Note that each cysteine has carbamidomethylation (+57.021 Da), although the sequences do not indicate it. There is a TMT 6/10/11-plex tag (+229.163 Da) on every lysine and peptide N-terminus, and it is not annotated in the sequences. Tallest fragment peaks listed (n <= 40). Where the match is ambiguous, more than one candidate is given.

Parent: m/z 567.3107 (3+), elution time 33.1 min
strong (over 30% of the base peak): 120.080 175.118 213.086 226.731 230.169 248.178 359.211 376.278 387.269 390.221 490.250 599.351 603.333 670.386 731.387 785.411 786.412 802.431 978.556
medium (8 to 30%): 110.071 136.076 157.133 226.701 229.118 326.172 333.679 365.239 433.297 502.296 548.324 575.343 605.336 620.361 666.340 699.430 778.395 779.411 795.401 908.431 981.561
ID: EMIQAIDAPDIVR
Assignment confidence: 99%
Also possible: none found
Modifications: only the fixed ones; Elemental formula: C71[13C]4H127N18[15N]O23S; Precursor mass error: -4.4 ppm; Backbone bonds with an ion: 11 of 12; Observed mass: 1698.910 Da; Residues the ladder does not order: I11-V12
Annotated peaks: 175.118 is y_1 +R | 387.269 is y_3 +IV | 502.296 is y_4 +D | 599.351 is y_5 +P | 670.386 is y_6 +A | 785.411 is y_7 +D | 359.211 is b_1 +E | 490.250 is b_2 +M | 603.333 is b_3 +I | 731.387 is b_4 +Q | 802.431 is b_5 +A | 575.343 is a_3 | 213.086 is internal PD | 229.118 is internal ID | 326.172 is internal PDI | 230.169 is intact tag

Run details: The sample was taken from Arabidopsis thaliana. Conditions of this sample: material: whole seedlings. enzyme=trypsin. Mass spectrometer Q Exactive, fragmentation HCD.